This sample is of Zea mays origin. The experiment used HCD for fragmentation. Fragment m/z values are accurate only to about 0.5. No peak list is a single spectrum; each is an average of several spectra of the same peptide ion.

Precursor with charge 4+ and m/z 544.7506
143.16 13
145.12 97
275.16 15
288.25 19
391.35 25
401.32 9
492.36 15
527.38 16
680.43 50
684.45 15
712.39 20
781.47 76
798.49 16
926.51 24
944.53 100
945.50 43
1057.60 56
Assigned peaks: 680.43 is y(6), 781.47 is y(7), 944.53 is y(8), 1057.60 is y(9), 926.51 is y(8)-H2O, 712.39 is b(6)-H2O, 391.35 is y(7) 2+ or y(10) 3+, 945.50 is y(8) M+1
Best hit: FYSGDC(cam)YIILYTHHSGDK
Confidence in the match: tentative, 60%
Lower-ranked matches: something unlisted (tentative, 40%)